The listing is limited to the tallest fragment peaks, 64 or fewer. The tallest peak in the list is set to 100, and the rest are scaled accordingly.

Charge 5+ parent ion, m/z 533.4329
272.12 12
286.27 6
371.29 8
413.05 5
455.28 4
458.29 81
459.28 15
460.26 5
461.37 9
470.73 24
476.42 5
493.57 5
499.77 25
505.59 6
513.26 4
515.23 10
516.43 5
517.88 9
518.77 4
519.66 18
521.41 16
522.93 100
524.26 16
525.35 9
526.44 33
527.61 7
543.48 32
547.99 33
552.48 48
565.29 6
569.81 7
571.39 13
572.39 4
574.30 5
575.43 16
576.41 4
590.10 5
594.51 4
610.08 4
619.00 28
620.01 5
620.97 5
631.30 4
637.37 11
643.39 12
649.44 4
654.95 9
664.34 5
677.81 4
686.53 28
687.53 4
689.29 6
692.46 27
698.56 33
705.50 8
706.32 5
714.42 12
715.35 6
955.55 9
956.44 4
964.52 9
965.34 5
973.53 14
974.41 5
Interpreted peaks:
m/z 272.12: y2 +PR
m/z 371.29: y3 +V
m/z 458.29: y4 +S
m/z 571.39: y5 +L
m/z 517.88: y9++
m/z 575.43: y10++ +D
m/z 619.00: y11++ +S
m/z 714.42: b13++
m/z 654.95: b12-H2O++
m/z 705.50: b13-H2O++
m/z 964.52: b18-H2O++ or y17-H2O++
m/z 973.53: b18++ or y17++
m/z 459.28: y4 M+1
m/z 572.39: y5 M+1
Call: TNSGDQDDKYDSTSDDSNFLSVPR
Estimated probability: 99%
Modified residues: none
Monoisotopic mass: 2662.1267 Da
Error: +0.5 ppm
Share of listed intensity explained: 27%
Bond coverage: 7 of 23
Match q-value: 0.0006

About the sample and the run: The origin of the sample is Mus musculus. Sample conditions: material: purified recombinant protein (ISM1-His); genotype: recombinant His-tagged Ism1; method: LC-MS, 6220 time-of-flight. The peptides result from digestion with trypsin. The peptide ions were fragmented by CID. Low-resolution MS/MS; allow 0.5 m/z on fragment masses.